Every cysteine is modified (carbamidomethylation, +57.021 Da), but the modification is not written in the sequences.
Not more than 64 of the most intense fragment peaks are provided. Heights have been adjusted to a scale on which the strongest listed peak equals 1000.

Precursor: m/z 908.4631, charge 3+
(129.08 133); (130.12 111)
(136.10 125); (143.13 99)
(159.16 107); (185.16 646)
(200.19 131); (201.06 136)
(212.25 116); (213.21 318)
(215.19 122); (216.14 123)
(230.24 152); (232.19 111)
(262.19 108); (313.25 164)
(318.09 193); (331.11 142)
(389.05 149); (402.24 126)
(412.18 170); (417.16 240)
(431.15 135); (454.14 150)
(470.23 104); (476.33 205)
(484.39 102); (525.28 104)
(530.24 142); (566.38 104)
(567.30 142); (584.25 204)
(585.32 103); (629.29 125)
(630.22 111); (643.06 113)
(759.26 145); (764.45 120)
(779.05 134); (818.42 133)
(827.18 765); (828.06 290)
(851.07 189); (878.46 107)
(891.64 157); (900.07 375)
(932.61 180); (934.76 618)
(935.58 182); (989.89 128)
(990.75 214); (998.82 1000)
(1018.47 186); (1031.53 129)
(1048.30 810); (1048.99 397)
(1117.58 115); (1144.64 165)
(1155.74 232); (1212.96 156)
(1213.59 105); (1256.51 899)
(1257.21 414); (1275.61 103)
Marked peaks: y19^2 998.82; y24^2 1256.51; y20^2 1048.30; y16^2 827.18; a2 185.16; y18^2 934.76; b2 213.21; y23^2 1212.96; y3 389.05; y7 759.26; b5 530.24; b6 629.29; immonium W 159.16; b25^2 1275.61
Putative peptide: VISDDVVQSQPWTGRPGAALGEAVDR
Assignment confidence: 0.90
Modifications: none; Formula: C117H187N35O40; Share of listed intensity explained: 43%; Cleavages seen: 10 of 25; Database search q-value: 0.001; Protein match: Anthranilate synthase component I (MSMEG_4524, A0R0V8); Location: 73-98; Organism: Mycolicibacterium smegmatis; Residues whose order the peaks leave open: V1-I2, S9-Q10, P11-A19, L20-A23, V24-D25

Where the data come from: The analysed material came from Mycolicibacterium smegmatis. Sample conditions: material: whole cells; medium: Middlebrook 7H9; time: mid-exponential phase (OD600 0.8); genotype: wild type. enzyme=trypsin. These spectra were measured on Orbitrap Fusion. The fragment scans are low resolution (about ±0.5 m/z).